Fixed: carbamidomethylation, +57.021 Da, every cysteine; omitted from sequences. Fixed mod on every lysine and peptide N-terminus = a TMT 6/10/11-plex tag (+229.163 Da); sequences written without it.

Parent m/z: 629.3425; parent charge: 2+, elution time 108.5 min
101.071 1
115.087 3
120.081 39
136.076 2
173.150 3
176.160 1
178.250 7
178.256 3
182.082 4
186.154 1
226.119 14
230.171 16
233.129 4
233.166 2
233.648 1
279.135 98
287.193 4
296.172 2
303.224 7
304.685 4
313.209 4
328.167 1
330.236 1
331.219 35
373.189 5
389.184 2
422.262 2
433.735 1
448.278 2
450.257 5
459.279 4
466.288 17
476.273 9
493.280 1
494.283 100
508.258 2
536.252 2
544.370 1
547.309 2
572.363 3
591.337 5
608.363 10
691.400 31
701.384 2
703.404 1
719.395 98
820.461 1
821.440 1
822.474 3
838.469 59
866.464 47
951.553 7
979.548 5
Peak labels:
- 101.071: Q immonium
- 120.081: F immonium
- 136.076: Y immonium
- 182.082: y1
- 226.119: PQ internal
- 230.171: whole tag
- 279.135: y2
- 303.224: a1
- 331.219: b1
- 373.189: PQF internal
- 389.184: YPQ internal
- 466.288: a2
- 476.273: b2-H2O
- 494.283: b2
- 536.252: YPQF internal
- 591.337: b3
- 691.400: a4
- 701.384: b4-H2O
- 719.395: b4
- 838.469: a5
- 866.464: b5
- 951.553: a6
- 979.548: b6
Sequence: TYPQFIPY (almost certain)
Modified residues: only the fixed ones
Molecular formula: C60[13C]4H89N10[15N]O15
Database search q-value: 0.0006
Protein: NADH-quinone oxidoreductase subunit D (nuoD, Q24UB8)
Protein's organism: Desulfitobacterium hafniense

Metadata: Organism of origin: Desulfitobacterium hafniense DCB-2. Peptides were generated by digestion with trypsin. Precursors were fragmented using HCD; instrument: Orbitrap Fusion Lumos.